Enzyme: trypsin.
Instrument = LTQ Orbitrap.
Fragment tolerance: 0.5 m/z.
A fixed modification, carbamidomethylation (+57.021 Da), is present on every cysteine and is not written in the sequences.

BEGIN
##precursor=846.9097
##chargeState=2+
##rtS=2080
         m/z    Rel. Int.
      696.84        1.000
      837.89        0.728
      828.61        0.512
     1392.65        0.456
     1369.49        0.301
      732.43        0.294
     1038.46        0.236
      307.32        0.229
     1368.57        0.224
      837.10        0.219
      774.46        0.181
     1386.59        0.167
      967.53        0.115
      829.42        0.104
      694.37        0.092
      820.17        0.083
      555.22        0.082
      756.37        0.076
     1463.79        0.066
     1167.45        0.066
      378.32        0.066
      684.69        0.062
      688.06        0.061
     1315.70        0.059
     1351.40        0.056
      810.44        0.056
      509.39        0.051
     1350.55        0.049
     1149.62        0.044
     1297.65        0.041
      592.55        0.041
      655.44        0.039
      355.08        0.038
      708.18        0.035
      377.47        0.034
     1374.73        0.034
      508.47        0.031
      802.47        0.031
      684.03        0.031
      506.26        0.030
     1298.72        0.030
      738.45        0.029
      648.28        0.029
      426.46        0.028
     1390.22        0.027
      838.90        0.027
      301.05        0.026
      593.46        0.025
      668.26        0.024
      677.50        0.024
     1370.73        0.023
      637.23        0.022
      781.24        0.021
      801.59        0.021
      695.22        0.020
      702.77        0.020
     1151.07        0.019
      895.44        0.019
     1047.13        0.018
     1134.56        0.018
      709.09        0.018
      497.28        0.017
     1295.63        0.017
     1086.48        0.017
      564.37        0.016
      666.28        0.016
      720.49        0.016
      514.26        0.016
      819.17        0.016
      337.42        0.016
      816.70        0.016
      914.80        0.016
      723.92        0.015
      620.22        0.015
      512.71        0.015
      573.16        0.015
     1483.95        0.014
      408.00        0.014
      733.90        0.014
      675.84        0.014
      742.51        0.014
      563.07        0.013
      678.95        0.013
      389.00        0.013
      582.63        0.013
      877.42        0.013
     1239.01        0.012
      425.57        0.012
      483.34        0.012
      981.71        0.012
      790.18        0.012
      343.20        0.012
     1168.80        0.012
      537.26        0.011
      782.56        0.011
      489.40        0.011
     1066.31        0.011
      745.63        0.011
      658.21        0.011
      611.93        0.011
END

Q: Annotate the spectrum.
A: y3 at 307.32, y4 at 378.32, y5 at 506.26, y7 at 694.37, y8 at 781.24, y10 at 967.53, y11 at 1038.46, y12 at 1167.45, y14(2+) at 648.28, y15 at 1392.65, y15(2+) at 696.84, y16 at 1463.79, y16(2+) at 732.43, b3 at 301.05, b7 at 655.44, b14 at 1315.70, b15 at 1386.59, y7-NH3 at 677.50, y12-H2O at 1149.62, y15-H2O at 1374.73, b6-NH3 at 509.39, b7-H2O at 637.23, b14-H2O at 1297.65, b15-H2O at 1368.57, b15-NH3 at 1369.49, precursor-H2O(2+) at 837.89, y7 iso1 at 695.22, b14-H2O iso1 at 1298.72

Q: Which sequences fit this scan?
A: QTAPGAEAEGSTSQAPGK[+6.0201] (very strong, 99%)

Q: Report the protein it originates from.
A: Alpha-taxilin (Txlna, Q6PAM1), residues 36 to 53.

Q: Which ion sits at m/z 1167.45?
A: That's y12 at m/z 1167.45, in other words the last 12 residues (EAEGSTSQAPGK), charge 1+.

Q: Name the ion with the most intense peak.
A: The signal at m/z 696.84 is annotated y15(2+): the last 15 residues (PGAEAEGSTSQAPGK), charge 2+.

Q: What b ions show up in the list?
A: b3, b7, b14 and b15.